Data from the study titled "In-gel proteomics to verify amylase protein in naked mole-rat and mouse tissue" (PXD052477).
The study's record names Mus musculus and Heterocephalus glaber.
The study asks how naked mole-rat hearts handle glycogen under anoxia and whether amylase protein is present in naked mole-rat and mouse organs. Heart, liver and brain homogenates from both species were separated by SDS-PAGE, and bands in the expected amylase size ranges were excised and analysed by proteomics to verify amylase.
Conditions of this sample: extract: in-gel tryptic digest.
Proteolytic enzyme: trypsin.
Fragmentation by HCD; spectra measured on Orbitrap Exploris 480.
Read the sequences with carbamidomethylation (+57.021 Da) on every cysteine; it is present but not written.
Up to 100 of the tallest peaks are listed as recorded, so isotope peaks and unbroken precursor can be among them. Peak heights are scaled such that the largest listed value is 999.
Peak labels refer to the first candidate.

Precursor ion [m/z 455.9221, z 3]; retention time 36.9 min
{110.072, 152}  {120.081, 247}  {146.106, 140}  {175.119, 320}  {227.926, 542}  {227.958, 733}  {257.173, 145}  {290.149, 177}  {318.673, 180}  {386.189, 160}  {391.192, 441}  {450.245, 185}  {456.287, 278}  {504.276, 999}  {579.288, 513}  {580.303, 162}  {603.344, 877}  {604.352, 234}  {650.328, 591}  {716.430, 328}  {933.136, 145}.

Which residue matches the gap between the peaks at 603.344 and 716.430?
Taking the difference yields 113.086, in agreement with leucine or isoleucine (L/I), residue mass 113.084.

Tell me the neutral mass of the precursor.
The calculation (m/z − 1.00728) × 3 returns 1364.744 Da.

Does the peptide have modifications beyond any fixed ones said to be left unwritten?
No, none.

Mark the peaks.
175.119 -> y1 | 391.192 -> y3 | 504.276 -> y4 | 603.344 -> y5 | 716.430 -> y6 | 450.245 -> b4 | 579.288 -> b5 | 290.149 -> b5++ | 650.328 -> b6 | 110.072 -> imm(H) | 604.352 -> y5 isotope

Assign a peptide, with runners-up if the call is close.
HALQEALVLSER [very high, 99%]

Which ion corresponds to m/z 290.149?
Ion b5++ is the peak at m/z 290.149: the first 5 residues (HALQE), charge 2+.

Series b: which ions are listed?
b4, b5 and b6.

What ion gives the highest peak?
The m/z 504.276 peak is y4, meaning the last 4 residues (LSER), charge 1+.

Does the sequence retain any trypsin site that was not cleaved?
No, none.